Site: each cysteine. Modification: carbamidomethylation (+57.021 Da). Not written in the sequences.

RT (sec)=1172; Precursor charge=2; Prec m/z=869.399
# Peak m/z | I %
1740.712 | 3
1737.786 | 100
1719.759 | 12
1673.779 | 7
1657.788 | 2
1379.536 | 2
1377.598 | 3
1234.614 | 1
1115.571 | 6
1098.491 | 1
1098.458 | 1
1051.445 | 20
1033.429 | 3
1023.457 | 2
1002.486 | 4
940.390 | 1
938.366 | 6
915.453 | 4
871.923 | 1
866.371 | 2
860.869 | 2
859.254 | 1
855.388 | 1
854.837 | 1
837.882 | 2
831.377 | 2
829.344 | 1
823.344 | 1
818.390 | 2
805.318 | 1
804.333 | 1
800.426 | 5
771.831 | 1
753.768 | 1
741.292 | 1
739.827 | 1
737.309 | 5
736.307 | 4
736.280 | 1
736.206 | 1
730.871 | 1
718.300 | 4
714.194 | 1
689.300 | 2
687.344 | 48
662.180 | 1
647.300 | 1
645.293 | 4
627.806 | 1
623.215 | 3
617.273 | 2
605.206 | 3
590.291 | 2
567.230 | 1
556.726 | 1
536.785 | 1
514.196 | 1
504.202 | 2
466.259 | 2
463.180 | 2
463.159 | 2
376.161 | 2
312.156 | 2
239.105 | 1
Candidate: M(ox)LDSCISDIPTGQER
Assignment confidence: very high, 99%
Theoretical neutral mass: 1736.7709 Da | Matched intensity: 71% | Cleavages seen: 7 of 14 | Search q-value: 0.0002 | From protein: Phosphotransferase (PBANKA_1122900, A0A509AM85) | Protein positions: 82-96 | Measured neutral mass: 1736.783 Da | Order taken from the database: M1-S4, T11-R15
Interpreted peaks: {"590.291": "y5", "687.344": "y6", "800.426": "y7", "915.453": "y8", "1002.486": "y9", "1115.571": "y10", "463.180": "b4", "623.215": "b5", "736.307": "b6", "823.344": "b7", "938.366": "b8", "1051.445": "b9", "312.156": "b3-CH4SO", "605.206": "b5-H2O", "718.300": "b6-H2O", "805.318": "b7-H2O", "1033.429": "b9-H2O", "1023.457": "a9", "1737.786": "precursor"}

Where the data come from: Enzymatic digestion was performed using trypsin. Acquisition was done on timsTOF Pro.